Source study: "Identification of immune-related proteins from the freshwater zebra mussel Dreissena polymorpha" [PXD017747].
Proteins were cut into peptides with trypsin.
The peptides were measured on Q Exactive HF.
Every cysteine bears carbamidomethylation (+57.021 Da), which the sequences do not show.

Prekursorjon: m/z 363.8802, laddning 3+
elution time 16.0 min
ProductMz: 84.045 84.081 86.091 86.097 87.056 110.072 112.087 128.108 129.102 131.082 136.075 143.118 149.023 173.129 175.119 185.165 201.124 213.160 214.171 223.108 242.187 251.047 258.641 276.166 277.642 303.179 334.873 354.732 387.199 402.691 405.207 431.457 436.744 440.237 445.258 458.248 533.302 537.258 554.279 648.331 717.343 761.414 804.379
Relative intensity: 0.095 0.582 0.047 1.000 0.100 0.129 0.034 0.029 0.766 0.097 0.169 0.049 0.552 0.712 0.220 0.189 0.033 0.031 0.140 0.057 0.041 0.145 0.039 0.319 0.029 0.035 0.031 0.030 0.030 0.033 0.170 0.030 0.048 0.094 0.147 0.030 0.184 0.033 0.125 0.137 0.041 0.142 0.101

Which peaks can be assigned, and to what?
y(1) +R 175.119 | y(2) +T 276.166 | y(3) +E 405.207 | y(4) +K 533.302 | y(5) +D 648.331 | y(6) +L 761.414 | y(7)^2 +K 445.258 | b(2) +SL 201.124 | y(3)-H2O 387.199 | y(4)-NH3^2 258.641 | y(7)-NH3^2 436.744 | a(2) 173.129 | internal LK 242.187 | E-H2O immonium 84.045 | K-NH3 immonium 84.081 | L/I immonium 86.097 | R-NH3 immonium 112.087

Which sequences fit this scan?
SLKLDKETR, probability 99%
Further peaks fit a co-eluting peptide: IVASYNHQR (3+), giving b(2) 213.160 | y(2) 303.179 | y(3) 440.237 | y(4) 554.279 | y(5) 717.343 | y(6) 804.379